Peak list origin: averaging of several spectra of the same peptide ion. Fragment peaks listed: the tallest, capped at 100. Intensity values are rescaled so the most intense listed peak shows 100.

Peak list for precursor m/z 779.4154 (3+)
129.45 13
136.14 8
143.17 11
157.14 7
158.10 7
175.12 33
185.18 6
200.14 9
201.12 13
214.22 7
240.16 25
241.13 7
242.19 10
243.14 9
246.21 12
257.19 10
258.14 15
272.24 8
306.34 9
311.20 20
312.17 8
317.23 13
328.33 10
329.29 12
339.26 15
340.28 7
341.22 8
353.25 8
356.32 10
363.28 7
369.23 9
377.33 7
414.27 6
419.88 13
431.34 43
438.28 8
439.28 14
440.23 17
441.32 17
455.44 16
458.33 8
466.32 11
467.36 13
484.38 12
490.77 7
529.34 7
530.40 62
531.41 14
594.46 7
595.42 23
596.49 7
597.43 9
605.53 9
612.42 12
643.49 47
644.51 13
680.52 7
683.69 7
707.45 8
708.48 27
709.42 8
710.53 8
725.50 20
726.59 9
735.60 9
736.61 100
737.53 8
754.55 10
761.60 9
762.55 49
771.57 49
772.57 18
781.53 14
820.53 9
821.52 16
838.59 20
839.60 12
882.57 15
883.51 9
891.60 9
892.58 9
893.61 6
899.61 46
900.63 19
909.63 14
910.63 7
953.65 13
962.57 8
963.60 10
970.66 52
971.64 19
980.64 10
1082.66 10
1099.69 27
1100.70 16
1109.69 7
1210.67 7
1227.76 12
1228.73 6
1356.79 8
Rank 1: QGGIQQLLAAEQEAQQIVNAAR
Assignment confidence: confident, 99%
Calculated mass: 2335.2244 Da
Share of listed intensity explained: 61%
Cleavages seen: 18 of 21
Order taken from the database: Q1-I4
Peak assignments:
* 157.14 = y1-18
* 175.12 = y1
* 246.21 = y2
* 317.23 = y3
* 328.33 = a4
* 339.26 = b4-17
* 356.32 = b4
* 363.28 = b7^2+
* 414.27 = y4-17
* 431.34 = y4
* 466.32 = b5-18
* 467.36 = b5-17
* 484.38 = b5
* 530.40 = y5
* 531.41 = y5 13C
* 594.46 = b6-18
* 595.42 = b6-17
* 596.49 = b6-17 13C
* 612.42 = b6
* 643.49 = y6
* 644.51 = y6 13C
* 707.45 = b7-18
* 708.48 = b7-17
* 709.42 = b7-17 13C
* 725.50 = b7
* 726.59 = b7 13C
* 754.55 = y7-17
* 771.57 = y7
* 772.57 = y7 13C
* 820.53 = b8-18
* 821.52 = b8-17
* 838.59 = b8
* 839.60 = b8 13C
* 882.57 = y8-17
* 883.51 = y8-17 13C
* 891.60 = b9-18
* 892.58 = b9-17
* 893.61 = b9-17 13C
* 899.61 = y8
* 900.63 = y8 13C
* 909.63 = b9
* 910.63 = b9 13C
* 953.65 = b18^2+ or y9-17
* 963.60 = b10-17
* 970.66 = y9
* 971.64 = y9 13C
* 980.64 = b10
* 1082.66 = y10-17
* 1099.69 = y10
* 1100.70 = y10 13C
* 1109.69 = b11
* 1210.67 = y11-17
* 1227.76 = y11
* 1228.73 = y11 13C
* 1356.79 = y12

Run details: Organism of origin: Zea mays. Fragmentation method: HCD. Expect fragment mass errors of up to 0.5 m/z.